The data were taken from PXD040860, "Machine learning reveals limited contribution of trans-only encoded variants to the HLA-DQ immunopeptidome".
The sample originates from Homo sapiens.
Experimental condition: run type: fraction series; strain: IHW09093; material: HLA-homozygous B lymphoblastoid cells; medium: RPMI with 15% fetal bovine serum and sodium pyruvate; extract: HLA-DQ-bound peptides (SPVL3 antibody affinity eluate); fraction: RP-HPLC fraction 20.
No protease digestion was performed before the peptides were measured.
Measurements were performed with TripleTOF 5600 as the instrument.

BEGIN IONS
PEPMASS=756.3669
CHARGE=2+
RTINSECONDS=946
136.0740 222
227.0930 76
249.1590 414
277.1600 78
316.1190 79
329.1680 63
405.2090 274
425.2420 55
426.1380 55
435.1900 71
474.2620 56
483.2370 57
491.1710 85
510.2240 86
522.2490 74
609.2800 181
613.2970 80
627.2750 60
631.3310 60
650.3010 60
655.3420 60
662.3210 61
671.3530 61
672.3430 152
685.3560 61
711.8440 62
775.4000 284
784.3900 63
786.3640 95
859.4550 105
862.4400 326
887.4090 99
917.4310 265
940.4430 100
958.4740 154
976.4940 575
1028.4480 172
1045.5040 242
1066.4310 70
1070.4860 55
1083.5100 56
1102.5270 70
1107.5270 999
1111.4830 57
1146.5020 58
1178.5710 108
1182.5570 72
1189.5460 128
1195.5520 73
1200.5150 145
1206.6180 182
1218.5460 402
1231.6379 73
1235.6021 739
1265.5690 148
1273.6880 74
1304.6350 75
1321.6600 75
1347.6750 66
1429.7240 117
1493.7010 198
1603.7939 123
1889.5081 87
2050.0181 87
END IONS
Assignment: YLQMNSLRAEDTA
Probability: 0.99
Next best: none close
Formula: C63H102N18O23S | Matched intensity: 58% | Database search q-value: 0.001 | Measured neutral mass: 1510.719 Da
Marked peaks: [(435.19, "y4"), (662.32, "y6"), (775.40, "y7"), (862.44, "y8"), (976.49, "y9"), (1107.53, "y10"), (1235.60, "y11"), (277.16, "b2"), (405.21, "b3"), (650.30, "b5"), (1206.62, "b10"), (1321.66, "b11"), (711.84, "b12^2"), (958.47, "y9-18"), (1218.55, "y11-17"), (609.28, "y11-18^2"), (1189.55, "b10-17"), (1304.64, "b11-17"), (249.16, "a2"), (316.12, "internal AED"), (136.07, "Imm-Y")]